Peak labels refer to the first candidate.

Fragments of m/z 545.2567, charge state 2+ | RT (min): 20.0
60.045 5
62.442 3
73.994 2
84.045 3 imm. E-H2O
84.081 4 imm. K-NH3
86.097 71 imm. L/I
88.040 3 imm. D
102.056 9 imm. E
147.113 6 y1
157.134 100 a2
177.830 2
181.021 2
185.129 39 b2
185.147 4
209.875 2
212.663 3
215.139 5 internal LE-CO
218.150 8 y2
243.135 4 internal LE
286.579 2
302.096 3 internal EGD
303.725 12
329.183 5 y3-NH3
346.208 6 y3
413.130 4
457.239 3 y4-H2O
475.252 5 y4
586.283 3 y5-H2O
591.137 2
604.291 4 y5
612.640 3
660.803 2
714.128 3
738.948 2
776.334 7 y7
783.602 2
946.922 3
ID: ALEGDEEQAK
Confidence: very high
Calculated mass: 1088.4986 Da
Mass error: +0.2 ppm
Intensity explained: 83%
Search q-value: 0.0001
Precursor neutral mass: 1088.499 Da
Residues whose order the peaks leave open: A1-L2, G4-D5

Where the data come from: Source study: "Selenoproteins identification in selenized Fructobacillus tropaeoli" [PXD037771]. Species: Fructobacillus tropaeoli. Sample conditions: strain: CRL 2034; material: cell-free extract; medium: MRSf; time: 24 h growth; extract: size-exclusion chromatography selenium peak fraction, trypsin digest. The protein sample was treated with trypsin for digestion. Data were collected with HCD fragmentation on Q Exactive HF.